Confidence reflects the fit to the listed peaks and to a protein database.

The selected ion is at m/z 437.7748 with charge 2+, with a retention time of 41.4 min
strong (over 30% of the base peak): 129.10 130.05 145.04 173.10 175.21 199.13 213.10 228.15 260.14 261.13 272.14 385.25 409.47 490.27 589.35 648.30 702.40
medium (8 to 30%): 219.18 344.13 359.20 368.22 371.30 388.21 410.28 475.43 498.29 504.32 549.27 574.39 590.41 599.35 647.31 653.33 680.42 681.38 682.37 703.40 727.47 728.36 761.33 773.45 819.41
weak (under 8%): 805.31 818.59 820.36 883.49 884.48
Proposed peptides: {"TAIVMVLK": 0.99}
Mods: none; Precursor error: -0.8 ppm; Matched intensity: 43%; Bonds covered: 6 of 7; Observed mass: 873.535 Da; Residues whose order the peaks leave open: L7-K8
Marked peaks: 129.10 y_1-H2O; 145.04 a_2; 173.10 b_2; 260.14 y_2; 359.20 y_3; 385.25 b_4; 490.27 y_4; 498.29 b_5-H2O; 589.35 y_5; 590.41 y_5 M+1; 702.40 y_6; 703.40 y_6 M+1; 773.45 y_7

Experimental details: The proteins were cleaved with trypsin. The mass spectrometer used was Orbitrap Fusion, with HCD as the fragmentation method. Expect fragment mass errors of up to 0.5 m/z.